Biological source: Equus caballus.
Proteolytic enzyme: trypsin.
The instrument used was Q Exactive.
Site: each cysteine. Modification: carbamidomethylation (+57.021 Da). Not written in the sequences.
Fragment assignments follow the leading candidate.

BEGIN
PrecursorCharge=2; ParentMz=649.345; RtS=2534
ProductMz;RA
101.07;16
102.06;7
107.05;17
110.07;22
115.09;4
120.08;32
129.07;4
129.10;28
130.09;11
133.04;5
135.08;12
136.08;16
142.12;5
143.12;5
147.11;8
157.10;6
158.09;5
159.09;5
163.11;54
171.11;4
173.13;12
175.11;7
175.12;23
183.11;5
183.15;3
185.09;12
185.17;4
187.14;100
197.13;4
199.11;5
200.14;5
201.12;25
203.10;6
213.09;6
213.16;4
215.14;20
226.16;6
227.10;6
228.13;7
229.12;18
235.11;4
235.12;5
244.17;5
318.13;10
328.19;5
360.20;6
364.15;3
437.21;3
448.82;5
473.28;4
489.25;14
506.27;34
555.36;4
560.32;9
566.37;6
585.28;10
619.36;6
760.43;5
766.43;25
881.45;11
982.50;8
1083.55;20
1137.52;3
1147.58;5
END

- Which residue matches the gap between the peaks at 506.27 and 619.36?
  The match is leucine or isoleucine (L/I): gap 113.09, residue mass 113.08.

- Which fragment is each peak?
  m/z 175.12: y1 +R
m/z 506.27: y4 +PSF
m/z 619.36: y5 +I
m/z 766.43: y6 +F
m/z 881.45: y7 +D
m/z 982.50: y8 +T
m/z 1083.55: y9 +T
m/z 215.14: b2 +TI
m/z 158.09: y1-17
m/z 489.25: y4-17
m/z 197.13: b2-18
m/z 187.14: a2
m/z 318.13: internal-TTD
m/z 364.15: internal-TDF
m/z 120.08: imm(F)

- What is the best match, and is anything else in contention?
  TITTDFIPSFR (prob. 0.99)

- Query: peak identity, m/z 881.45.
  Ion y7 is the peak at m/z 881.45: the last 7 residues (DFIPSFR), charge 1+.